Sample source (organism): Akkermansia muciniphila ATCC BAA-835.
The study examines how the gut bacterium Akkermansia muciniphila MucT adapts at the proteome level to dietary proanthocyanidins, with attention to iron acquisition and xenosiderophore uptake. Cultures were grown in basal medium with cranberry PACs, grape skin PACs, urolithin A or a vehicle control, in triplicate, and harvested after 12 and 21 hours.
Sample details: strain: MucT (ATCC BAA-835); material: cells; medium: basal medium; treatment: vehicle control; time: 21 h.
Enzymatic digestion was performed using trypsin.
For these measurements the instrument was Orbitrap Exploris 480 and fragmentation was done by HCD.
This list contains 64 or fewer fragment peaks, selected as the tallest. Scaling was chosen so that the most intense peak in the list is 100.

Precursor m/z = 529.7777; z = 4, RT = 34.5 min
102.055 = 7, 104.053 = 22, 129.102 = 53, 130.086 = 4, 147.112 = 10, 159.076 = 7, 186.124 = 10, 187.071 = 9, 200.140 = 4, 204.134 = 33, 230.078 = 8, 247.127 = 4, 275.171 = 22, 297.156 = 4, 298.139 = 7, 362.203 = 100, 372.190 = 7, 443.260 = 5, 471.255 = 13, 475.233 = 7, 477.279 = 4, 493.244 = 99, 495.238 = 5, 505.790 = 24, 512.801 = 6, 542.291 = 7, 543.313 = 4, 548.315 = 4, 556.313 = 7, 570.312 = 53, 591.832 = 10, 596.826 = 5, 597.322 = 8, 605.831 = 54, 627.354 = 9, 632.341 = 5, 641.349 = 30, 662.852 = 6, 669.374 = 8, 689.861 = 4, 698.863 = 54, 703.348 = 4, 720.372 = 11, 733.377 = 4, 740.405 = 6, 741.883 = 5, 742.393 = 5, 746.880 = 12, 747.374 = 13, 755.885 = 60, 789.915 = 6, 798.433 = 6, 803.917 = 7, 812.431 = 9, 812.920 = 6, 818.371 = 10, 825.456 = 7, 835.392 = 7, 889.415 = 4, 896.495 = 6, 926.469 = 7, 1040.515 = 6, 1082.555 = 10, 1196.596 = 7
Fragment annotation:
Imm-E: 102.055
Imm-M: 104.053
y1-H2O: 129.102
y1-NH3: 130.086
y1: 147.112
a2: 159.076
y2-H2O: 186.124
b2: 187.071
y2: 204.134
int(DN): 230.078
y5(2+): 247.127
y3: 275.171
b3-H2O: 297.156
b3-NH3: 298.139
y4: 362.203
b4: 372.190
a5: 443.260
b5: 471.255
y5-H2O: 475.233
y5: 493.244
b10(2+): 505.790
b6: 542.291
b11(2+): 570.312
b12-H2O(2+): 596.826
b12-NH3(2+): 597.322
b12(2+): 605.831
b13-H2O(2+): 632.341
b13(2+): 641.349
b14-H2O(2+): 689.861
b14(2+): 698.863
y7-NH3: 703.348
y7: 720.372
b15-H2O(2+): 746.880
b15-NH3(2+): 747.374
b15(2+): 755.885
b16-NH3(2+): 803.917
b16(2+): 812.431
y8-NH3: 818.371
y8: 835.392
y9-NH3: 889.415
First choice: GEKGVAARLQEAADNLMSAGK
Confidence: almost certain, 99%
Could also be: none found
Modifications: none | Calculated mass: 2115.0743 Da | Precursor mass error: +3.5 ppm | Cleavages seen: 15 of 20 | Taxon: Akkermansia muciniphila | Measured neutral mass: 2115.082 Da | Order not fixed by the main ion series: G1-E2, K3-G4, A7-Q10